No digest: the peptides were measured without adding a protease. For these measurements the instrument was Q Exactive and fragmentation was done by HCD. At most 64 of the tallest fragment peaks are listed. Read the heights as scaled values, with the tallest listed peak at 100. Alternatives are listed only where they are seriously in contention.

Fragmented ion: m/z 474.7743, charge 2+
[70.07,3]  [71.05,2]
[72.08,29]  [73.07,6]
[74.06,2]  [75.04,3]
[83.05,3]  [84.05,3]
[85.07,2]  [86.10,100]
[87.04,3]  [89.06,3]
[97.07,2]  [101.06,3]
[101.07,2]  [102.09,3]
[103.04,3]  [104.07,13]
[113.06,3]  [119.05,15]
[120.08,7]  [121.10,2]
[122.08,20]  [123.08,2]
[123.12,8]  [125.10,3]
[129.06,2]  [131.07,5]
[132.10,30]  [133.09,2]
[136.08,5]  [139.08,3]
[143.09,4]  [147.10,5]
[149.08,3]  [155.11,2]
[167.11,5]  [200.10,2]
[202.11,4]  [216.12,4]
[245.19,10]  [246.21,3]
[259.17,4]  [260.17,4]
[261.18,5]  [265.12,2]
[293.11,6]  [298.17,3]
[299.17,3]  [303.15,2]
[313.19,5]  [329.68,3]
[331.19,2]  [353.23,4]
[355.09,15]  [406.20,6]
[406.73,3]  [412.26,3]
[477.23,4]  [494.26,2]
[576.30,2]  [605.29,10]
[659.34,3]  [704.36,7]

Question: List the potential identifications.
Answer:
  YELAQVLL: confident, 99%

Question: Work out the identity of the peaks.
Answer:
immonium L/I: 86.10
y1: 132.10
immonium V: 72.08
b5: 605.29
y2: 245.19
b6: 704.36
b3: 406.20
b2: 293.11
LAQ internal: 313.19
immonium Y: 136.08
b4: 477.23
AQV internal: 299.17
LAQV internal: 412.26
immonium E-H2O: 84.05
a2: 265.12
AQ internal: 200.10
immonium Q: 101.07

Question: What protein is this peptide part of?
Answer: Ankyrin repeat and KH domain-containing protein 1 (ANKHD1, Q8IWZ3), residues 251 to 258 (shared; other genes: 1).

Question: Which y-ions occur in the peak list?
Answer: y1 and y2.

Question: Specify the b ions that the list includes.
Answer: b2, b3, b4, b5 and b6.